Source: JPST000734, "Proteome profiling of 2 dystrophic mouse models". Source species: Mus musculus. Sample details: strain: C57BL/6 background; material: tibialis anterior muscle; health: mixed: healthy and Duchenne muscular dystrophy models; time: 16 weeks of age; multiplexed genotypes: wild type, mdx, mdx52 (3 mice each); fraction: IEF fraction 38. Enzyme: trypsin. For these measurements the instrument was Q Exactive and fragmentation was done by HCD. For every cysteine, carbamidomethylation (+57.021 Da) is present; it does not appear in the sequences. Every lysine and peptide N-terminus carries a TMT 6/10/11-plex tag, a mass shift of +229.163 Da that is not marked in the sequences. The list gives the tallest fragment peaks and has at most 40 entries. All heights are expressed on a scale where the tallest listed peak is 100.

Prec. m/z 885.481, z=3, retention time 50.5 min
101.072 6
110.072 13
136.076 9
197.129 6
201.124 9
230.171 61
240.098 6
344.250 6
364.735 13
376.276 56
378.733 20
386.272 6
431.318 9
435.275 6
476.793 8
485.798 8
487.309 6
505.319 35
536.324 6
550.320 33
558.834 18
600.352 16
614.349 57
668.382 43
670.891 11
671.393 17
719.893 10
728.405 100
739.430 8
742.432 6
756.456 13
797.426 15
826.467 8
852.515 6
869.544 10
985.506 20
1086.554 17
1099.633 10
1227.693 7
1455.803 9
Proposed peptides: {"RIQEITEQLDITTSEYEK": "firm, 99%"}
Modifications: only the fixed ones | Bonds covered: 14 of 17 | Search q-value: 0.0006 | Source protein: 60 kDa heat shock protein, mitochondrial (Hspd1, P63038) | Protein positions: 370-387 | Observed mass: 2653.421 Da | Stretches of unproven order: I2-E4, T13-S14
Ion assignments: b10(2+) = 728.405 | intact tag = 230.171 | b8(2+) = 614.349 | y1 = 376.276 | y3 = 668.382 | y2 = 505.319 | b7(2+) = 550.320 | b4(2+) = 378.733 | y6 = 985.506 | y7 = 1086.554 | b9(2+) iso1 = 671.393 | y4 = 797.426 | b4 = 756.456 | b9(2+) = 670.891 | b10-17(2+) = 719.893 | b7 = 1099.633 | b5 = 869.544 | immonium Y = 136.076 | b10 = 1455.803 | b12-18(2+) = 826.467 | b6(2+) = 485.798 | b6-18(2+) = 476.793 | b4-17 = 739.430 | b8 = 1227.693 | y2-18 = 487.309 | b1 = 386.272 | b5-17 = 852.515 | immonium Q = 101.072 | b5(2+) = 435.275